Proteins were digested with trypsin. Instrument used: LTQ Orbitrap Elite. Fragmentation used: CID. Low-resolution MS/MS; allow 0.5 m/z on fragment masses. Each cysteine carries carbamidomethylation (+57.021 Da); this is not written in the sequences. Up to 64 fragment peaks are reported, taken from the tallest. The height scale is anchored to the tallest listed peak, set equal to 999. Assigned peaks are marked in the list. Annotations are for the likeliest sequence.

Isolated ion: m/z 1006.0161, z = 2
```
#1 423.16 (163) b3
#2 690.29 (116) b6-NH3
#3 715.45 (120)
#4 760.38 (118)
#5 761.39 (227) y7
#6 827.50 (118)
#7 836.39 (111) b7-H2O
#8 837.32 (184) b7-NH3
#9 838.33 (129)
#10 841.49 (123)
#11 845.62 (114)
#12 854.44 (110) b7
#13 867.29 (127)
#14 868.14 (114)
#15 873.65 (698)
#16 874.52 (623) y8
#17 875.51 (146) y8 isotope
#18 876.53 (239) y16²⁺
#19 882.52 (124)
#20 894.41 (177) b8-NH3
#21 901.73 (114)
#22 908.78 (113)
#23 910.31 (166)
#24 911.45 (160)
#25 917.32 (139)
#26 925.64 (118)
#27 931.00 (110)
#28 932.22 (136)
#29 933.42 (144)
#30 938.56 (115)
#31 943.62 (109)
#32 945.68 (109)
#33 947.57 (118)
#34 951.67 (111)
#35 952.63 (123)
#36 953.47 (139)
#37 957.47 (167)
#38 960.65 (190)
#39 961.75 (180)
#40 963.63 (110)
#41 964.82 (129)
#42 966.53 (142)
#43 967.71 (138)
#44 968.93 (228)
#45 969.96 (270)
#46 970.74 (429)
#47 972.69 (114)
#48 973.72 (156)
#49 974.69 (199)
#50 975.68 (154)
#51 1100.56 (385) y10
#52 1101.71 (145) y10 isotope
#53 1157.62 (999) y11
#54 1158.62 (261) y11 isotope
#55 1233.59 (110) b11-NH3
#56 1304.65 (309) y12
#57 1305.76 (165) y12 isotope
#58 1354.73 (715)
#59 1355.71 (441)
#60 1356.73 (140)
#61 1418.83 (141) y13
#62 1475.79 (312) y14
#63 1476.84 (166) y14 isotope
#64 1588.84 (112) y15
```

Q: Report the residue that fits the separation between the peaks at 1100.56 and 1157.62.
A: The gap equals 57.06 and corresponds to glycine (G), which has a residue mass of 57.02.

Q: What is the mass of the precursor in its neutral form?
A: 2010.018 Da, calculated as (m/z − 1.00728) × 2.

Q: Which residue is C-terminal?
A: Lysine (K)

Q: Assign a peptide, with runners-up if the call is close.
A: CVYLGNFGPEISETLLAK [99%]

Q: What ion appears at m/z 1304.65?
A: Assignment for m/z 1304.65: y12, i.e. the last 12 residues (FGPEISETLLAK), charge 1+.